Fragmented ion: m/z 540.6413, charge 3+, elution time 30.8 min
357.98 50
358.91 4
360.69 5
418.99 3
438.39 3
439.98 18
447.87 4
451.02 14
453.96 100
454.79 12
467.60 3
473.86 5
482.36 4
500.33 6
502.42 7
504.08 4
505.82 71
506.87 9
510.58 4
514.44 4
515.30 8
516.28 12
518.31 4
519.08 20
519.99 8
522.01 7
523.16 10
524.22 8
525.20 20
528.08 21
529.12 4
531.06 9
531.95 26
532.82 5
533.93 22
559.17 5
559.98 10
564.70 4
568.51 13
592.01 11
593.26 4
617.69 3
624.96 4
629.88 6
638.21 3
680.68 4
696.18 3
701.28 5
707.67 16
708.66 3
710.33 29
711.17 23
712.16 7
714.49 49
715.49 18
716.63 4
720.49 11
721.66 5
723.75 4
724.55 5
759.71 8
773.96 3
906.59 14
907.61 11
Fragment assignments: 714.49 (y6) | 357.98 (y6^2) | 451.02 (y7^2 +W) | 592.01 (y11^2) | 438.39 (b4) | 720.49 (b8) | 906.59 (b9 +W) | 453.96 (b9^2) | 505.82 (y9-H2O^2) | 715.49 (y6 iso1) | 721.66 (b8 iso1)
Interpretation: RPAIPGGAWPLESLR (weak, 60%)
Neutral mass: 1618.902 Da

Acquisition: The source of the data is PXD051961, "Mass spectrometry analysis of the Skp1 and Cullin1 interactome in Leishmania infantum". Source species: Leishmania infantum. Promastigote NP-40 lysates (20 mg protein) immunoprecipitated with anti-myc beads, on-bead trypsin digestion, C18 StageTip desalting; EASY-nLC PicoFrit C18 65 min gradient, Orbitrap Velos DDA top20 CID; Proteome Discoverer/Sequest. Conditions of this sample: material: promastigote cells; genotype: 3xmyc-mCherry::CUL1 tagged; treatment: anti-myc pull-down, bait CUL1; extract: anti-myc immunoprecipitate, on-bead tryptic digest. The proteins were cleaved with trypsin. Setup: LTQ Orbitrap Velos, CID. Fragments were measured at unit resolution, so match them within 0.5 m/z.